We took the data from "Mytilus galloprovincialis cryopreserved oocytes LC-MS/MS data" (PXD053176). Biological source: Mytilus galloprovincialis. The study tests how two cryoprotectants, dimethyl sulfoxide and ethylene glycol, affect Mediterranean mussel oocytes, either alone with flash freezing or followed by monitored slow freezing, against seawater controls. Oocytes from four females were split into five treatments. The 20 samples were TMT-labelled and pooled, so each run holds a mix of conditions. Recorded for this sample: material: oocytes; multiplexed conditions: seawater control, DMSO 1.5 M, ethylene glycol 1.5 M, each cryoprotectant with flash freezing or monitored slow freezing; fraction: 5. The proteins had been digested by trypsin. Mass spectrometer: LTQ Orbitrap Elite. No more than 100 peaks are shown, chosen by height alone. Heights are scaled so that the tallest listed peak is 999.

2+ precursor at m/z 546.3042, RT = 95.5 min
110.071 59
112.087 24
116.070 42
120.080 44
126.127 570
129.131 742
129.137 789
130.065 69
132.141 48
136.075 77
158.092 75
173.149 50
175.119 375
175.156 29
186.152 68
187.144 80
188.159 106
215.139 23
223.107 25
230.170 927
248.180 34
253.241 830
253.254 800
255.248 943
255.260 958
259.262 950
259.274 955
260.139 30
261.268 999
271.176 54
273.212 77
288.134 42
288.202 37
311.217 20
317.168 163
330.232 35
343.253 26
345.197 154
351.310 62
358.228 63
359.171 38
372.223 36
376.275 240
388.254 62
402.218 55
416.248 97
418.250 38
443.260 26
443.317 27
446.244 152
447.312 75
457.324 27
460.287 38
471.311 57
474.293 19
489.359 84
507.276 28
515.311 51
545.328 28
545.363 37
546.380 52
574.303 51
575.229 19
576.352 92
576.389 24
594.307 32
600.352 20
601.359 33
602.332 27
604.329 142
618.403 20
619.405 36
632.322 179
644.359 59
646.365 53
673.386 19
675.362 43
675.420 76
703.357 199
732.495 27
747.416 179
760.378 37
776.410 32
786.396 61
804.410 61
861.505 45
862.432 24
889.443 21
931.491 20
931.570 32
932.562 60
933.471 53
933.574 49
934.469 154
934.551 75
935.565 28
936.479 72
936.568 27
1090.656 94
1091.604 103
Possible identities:
1. (tmt)-DTWATIR (0.90)
Matched intensity: 34% | Bond coverage: 6 of 6 | Protein's organism: Mytilus galloprovincialis
Interpreted peaks: 230.170 (intact tag); 129.137 (reporter); 129.131 (reporter); 126.127 (reporter); 175.119 (y_1); 703.357 (b_4); 632.322 (b_3); 747.416 (y_6); 345.197 (b_1); 446.244 (b_2); 604.329 (a_3); 1091.604 (precursor); 158.092 (y_1-NH3); 804.410 (b_5); 786.396 (b_5-H2O); 271.176 (y_2-NH3); 646.365 (y_5); 675.362 (a_4); 460.287 (y_4); 418.250 (a_2); 288.202 (y_2); 372.223 (y_3-NH3); 776.410 (a_5); 443.260 (y_4-NH3); 112.087 (imm(R-NH3))